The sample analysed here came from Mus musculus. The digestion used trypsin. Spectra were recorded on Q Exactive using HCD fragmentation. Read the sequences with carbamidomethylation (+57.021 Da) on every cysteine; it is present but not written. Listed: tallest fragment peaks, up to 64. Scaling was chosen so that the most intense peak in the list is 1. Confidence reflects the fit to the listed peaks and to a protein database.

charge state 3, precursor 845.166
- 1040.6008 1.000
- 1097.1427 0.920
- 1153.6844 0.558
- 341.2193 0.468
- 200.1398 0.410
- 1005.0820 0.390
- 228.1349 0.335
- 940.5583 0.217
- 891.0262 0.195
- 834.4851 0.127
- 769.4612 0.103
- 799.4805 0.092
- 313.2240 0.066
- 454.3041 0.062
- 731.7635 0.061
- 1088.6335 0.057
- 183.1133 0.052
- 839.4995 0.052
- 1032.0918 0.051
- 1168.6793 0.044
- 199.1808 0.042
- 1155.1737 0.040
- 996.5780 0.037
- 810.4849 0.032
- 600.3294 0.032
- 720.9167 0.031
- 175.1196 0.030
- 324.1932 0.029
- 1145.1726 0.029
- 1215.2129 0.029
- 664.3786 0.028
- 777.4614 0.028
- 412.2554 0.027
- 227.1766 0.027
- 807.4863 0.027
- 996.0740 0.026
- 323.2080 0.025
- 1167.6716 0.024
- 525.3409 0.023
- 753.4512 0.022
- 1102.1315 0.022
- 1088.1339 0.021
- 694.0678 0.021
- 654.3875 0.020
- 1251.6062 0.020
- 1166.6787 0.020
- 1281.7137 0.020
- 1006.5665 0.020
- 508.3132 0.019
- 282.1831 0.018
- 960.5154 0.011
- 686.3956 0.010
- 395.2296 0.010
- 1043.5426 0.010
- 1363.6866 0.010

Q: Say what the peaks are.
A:
y18++: 1040.6008
y19++: 1097.1427
y20++: 1153.6844
b3: 341.2193
a2: 200.1398
y17++: 1005.0820
b2: 228.1349
y16++: 940.5583
y15++: 891.0262
y14++: 834.4851
y20+++: 769.4612
y7: 799.4805
a3: 313.2240
b4: 454.3041
y19+++: 731.7635
y19-NH3++: 1088.6335
precursor-NH3+++: 839.4995
y18-NH3++: 1032.0918
LL-CO internal: 199.1808
y17-H2O++ isotope: 996.5780
y10++: 600.3294
y12++: 720.9167
y1: 175.1196
b3-NH3: 324.1932
y20-NH3++: 1145.1726
y11++: 664.3786
y13++: 777.4614
LL internal: 227.1766
y17-H2O++: 996.0740
b3-H2O: 323.2080
b5: 525.3409
b7: 753.4512
y19-H2O++: 1088.1339
b6: 654.3875
b5-NH3: 508.3132
y6: 686.3956
y9: 1043.5426

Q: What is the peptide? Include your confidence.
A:
1. NLLLAEVINIIKREDLLNNVAR: confident